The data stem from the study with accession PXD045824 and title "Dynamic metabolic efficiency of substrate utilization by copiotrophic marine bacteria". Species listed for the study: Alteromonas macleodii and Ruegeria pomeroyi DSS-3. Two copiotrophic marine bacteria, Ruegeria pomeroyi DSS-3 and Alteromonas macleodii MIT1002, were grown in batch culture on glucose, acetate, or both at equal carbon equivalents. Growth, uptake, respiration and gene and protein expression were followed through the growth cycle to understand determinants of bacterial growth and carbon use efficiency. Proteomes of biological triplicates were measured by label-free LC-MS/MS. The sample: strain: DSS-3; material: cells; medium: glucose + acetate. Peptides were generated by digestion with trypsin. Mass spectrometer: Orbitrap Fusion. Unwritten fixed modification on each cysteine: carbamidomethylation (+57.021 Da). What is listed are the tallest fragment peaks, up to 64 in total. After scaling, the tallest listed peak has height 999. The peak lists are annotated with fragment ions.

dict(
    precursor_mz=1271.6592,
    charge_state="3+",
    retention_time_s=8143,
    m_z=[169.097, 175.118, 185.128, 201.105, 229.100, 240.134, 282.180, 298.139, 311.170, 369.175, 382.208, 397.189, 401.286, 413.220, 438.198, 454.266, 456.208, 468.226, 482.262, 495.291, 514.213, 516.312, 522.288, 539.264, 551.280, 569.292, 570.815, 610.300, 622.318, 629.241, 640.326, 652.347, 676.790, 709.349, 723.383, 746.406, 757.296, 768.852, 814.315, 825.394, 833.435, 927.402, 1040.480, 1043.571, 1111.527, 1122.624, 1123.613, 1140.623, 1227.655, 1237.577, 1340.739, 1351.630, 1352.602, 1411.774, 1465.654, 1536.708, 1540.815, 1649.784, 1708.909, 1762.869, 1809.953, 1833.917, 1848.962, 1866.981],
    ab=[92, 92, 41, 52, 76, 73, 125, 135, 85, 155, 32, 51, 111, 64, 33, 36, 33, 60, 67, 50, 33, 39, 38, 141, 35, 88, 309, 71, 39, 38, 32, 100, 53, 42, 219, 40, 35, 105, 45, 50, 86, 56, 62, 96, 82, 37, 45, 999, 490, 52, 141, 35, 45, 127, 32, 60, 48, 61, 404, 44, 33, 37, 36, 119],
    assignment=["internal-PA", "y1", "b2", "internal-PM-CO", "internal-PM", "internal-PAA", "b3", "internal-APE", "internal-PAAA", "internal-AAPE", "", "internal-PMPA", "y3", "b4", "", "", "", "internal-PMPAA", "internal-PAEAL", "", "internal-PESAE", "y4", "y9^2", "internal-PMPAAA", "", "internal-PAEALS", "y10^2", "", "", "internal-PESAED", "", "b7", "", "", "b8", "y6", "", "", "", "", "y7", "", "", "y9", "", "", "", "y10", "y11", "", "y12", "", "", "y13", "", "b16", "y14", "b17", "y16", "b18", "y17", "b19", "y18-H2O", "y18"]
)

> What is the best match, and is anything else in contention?
1) ALPMPAAAPESAEDQGLLALGTPAEALSPPLSTEDLIR - secure

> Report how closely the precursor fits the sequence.
The calculated m/z is 1271.6591, so the error is +0.1 ppm.

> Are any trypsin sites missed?
Count: 0.

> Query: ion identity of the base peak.
Peak m/z 1140.623 -> y10: the last 10 residues (PPLSTEDLIR), charge 1+.

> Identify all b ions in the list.
b2, b3, b4, b7, b8, b16, b17, b18 and b19.